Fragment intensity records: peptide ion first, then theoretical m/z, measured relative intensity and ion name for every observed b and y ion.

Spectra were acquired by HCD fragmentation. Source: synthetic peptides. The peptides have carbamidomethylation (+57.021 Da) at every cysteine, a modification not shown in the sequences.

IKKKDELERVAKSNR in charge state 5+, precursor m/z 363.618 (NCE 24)
(175.12 14) (y1)
(188.60 21) (y3^2)
(242.19 14) (b2)
(249.69 36) (b4^2)
(277.50 21) (y7^3)
(288.17 14) (y5^2)
(289.16 21) (y2)
(307.21 36) (b5^2)
(320.52 14) (y8^3)
(337.70 14) (y6^2)
(358.21 64) (y9^3)
(371.73 21) (b6^2)
(376.19 93) (y3)
(380.90 14) (b9^3)
(401.23 86) (y10^3)
(415.75 29) (y7^2)
(428.27 14) (b7^2)
(437.60 29) (b11^3)
(439.57 100) (y11^3)
(480.27 64) (y8^2)
(482.27 100) (y12^3)
(504.29 14) (y4)
(524.97 100) (y13^3)
(536.81 50) (y9^2)
(601.34 21) (y10^2)
(658.85 21) (y11^2)

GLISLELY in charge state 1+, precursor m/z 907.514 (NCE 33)
(171.11 36) (b2)
(182.08 40) (y1)
(284.20 88) (b3)
(295.17 55) (y2)
(371.23 100) (b4)
(613.36 83) (b6)

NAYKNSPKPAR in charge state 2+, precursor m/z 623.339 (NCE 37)
(175.12 52) (y1)
(186.09 49) (b2)
(328.20 4) (y6^2)
(343.21 30) (y3)
(349.15 26) (b3)
(449.27 16) (y8^2)
(530.80 19) (y9^2)
(536.28 3) (b10^2)
(566.32 9) (y10^2)
(568.36 48) (y5)
(655.39 52) (y6)
(769.43 100) (y7)
(897.53 56) (y8)
(1060.59 24) (y9)
(1071.56 8) (b10)

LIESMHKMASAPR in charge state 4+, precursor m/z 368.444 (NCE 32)
(136.59 9) (y2^2)
(175.12 42) (y1)
(227.18 8) (b2)
(251.14 1) (y5^2)
(272.17 80) (y2)
(299.83 2) (y8^3)
(343.21 22) (y3)
(343.51 2) (y9^3)
(356.22 1) (b3)
(372.52 3) (y10^3)
(380.71 9) (y7^2)
(430.24 67) (y4)
(443.25 1) (b4)
(449.24 50) (y8^2)
(501.28 73) (y5)
(514.76 7) (y9^2)
(558.28 23) (y10^2)
(622.80 28) (y11^2)
(632.32 100) (y6)
(760.41 69) (y7)
(897.47 14) (y8)

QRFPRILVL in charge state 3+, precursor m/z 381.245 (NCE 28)
(132.10 32) (y1)
(231.17 2) (y2)
(285.17 1) (b2)
(343.20 18) (b5^2)
(399.74 20) (b6^2)
(456.28 100) (b7^2)
(505.82 59) (b8^2)
(911.56 3) (b7)

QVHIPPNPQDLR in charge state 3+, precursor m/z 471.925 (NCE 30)
(175.12 14) (y1)
(228.13 18) (b2)
(288.17 24) (b5^2)
(288.20 55) (y2)
(314.67 70) (y5^2)
(336.70 3) (b6^2)
(365.19 27) (b3)
(403.23 16) (y3)
(468.75 8) (y8^2)
(478.28 39) (b4)
(531.29 26) (y4)
(575.33 15) (b5)
(628.34 100) (y5)
(742.38 7) (y6)
(786.43 8) (b7)
(936.49 2) (y8)

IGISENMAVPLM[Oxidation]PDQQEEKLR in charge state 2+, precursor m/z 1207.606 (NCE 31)
(171.11 1) (b2)
(175.12 6) (y1)
(284.20 2) (b3)
(288.20 3) (y2)
(371.23 2) (b4)
(416.30 7) (y3)
(500.27 2) (b5)
(545.34 6) (y4)
(645.31 2) (y10^2)
(674.38 2) (y5)
(745.35 10) (b7)
(750.38 9) (y12^2)
(799.91 2) (y13^2)
(816.39 14) (b8)
(915.46 14) (b9)
(930.50 25) (y7)
(1045.53 1) (y8)
(1142.58 48) (y9)
(1272.63 2) (b12)
(1289.62 7) (y10)
(1402.70 2) (y11)
(1484.71 2) (b14)
(1499.75 100) (y12)
(1598.82 11) (y13)
(1669.86 7) (y14)
(1800.90 2) (y15)

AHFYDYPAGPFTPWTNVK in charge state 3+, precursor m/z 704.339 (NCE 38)
(147.11 22) (y1)
(209.10 84) (b2)
(246.18 10) (y2)
(356.17 66) (b3)
(360.22 21) (y3)
(372.71 19) (y6^2)
(447.69 3) (b7^2)
(461.27 46) (y4)
(519.24 10) (b4)
(634.26 68) (b5)
(647.35 21) (y5)
(744.40 100) (y6)
(797.33 97) (b6)
(845.45 28) (y7)
(894.38 3) (b7)
(965.42 3) (b8)
(992.52 12) (y8)
(1022.44 17) (b9)
(1089.57 8) (y9)
(1146.59 10) (y10)
(1217.63 3) (y11)

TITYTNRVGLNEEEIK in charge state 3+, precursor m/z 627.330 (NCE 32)
(147.11 19) (y1)
(215.14 30) (b2)
(260.20 22) (y2)
(316.19 5) (b3)
(389.24 4) (y3)
(518.28 5) (y4)
(647.32 2) (y5)
(650.85 5) (y11^2)
(701.37 21) (y12^2)
(761.37 3) (y6)
(782.90 19) (y13^2)
(833.43 100) (y14^2)
(889.97 2) (y15^2)
(931.47 4) (y8)
(1030.54 2) (y9)
(1491.74 1) (b13)

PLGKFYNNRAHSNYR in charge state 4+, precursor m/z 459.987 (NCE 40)
(175.12 50) (y1)
(211.14 7) (b2)
(268.17 4) (b3)
(272.17 4) (b5^2)
(338.18 11) (y2)
(338.66 3) (y5^2)
(396.26 1) (b4)
(452.23 14) (y3)
(481.23 2) (y11^3)
(509.25 14) (y8^2)
(523.93 2) (y12^3)
(539.26 29) (y4)
(542.93 3) (y13^3)
(545.79 4) (b9^2)
(566.27 34) (y9^2)
(580.63 1) (y14^3)
(581.31 6) (b10^2)
(647.81 65) (y10^2)
(676.32 14) (y5)
(721.34 100) (y11^2)
(747.35 16) (y6)
(785.39 5) (y12^2)
(813.90 19) (y13^2)

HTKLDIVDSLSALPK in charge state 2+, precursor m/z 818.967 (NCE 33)
(147.11 16) (y1)
(239.11 41) (b2)
(244.17 100) (y2)
(357.25 10) (y3)
(367.21 3) (b3)
(428.29 2) (y4)
(480.29 2) (b4)
(515.32 4) (y5)
(595.32 11) (b5)
(605.33 8) (b11^2)
(699.91 3) (y13^2)
(708.40 10) (b6)
(715.43 4) (y7)
(807.47 3) (b7)
(830.46 3) (y8)
(922.50 4) (b8)
(929.53 13) (y9)
(1042.61 9) (y10)
(1157.64 10) (y11)
(1209.65 2) (b11)
(1270.73 11) (y12)
(1280.68 13) (b12)
(1393.77 18) (b13)
(1398.82 12) (y13)

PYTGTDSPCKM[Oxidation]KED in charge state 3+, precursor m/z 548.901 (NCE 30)
(134.04 6) (y1)
(261.12 47) (b2)
(263.09 6) (y2)
(362.17 19) (b3)
(391.18 11) (y3)
(462.20 29) (y7^2)
(505.72 45) (y8^2)
(538.22 11) (y4)
(613.76 6) (y10^2)
(635.27 23) (b6)
(642.27 30) (y11^2)
(692.79 100) (y12^2)
(756.33 6) (b13^2)
(774.32 57) (y13^2)
(826.34 6) (y6)
(923.40 9) (y7)